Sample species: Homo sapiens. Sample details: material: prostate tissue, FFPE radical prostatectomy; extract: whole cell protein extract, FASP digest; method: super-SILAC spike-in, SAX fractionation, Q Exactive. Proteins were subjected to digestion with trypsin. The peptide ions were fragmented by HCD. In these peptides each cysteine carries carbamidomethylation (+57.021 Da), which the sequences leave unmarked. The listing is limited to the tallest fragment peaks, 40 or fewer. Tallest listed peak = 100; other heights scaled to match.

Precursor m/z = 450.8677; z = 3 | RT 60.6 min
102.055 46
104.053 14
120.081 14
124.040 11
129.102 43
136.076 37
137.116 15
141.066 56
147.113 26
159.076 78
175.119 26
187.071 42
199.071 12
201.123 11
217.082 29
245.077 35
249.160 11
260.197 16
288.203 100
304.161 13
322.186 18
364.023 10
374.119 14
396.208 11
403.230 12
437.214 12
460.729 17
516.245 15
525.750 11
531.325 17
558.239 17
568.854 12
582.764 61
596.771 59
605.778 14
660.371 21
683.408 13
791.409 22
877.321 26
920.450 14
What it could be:
#1 GEN[Deamidated]EEMEKDLR	99%
Modified residues: deamidation on N3
Chemical formula: C53H87N15O24S
Mass error: +3.2 ppm
Cleavages seen: 8 of 10
Source protein: Laminin subunit alpha-2 (LAMA2, P24043)
Species: Homo sapiens
Residues whose order the peaks leave open: G1-E2, N3-E4
Peak labels: E immonium = 102.055 | M immonium = 104.053 | a2 = 159.076 | y1 = 175.119 | b2 = 187.071 | internal EN[Deamidated]-CO = 217.082 | internal EN[Deamidated] = 245.077 | y2 = 288.203 | internal EN[Deamidated]E = 374.119 | y6²⁺ = 396.208 | y3 = 403.230 | y7²⁺ = 460.729 | y8-H2O²⁺ = 516.245 | y4 = 531.325 | y9²⁺ = 582.764 | y5 = 660.371 | y6 = 791.409 | y7 = 920.450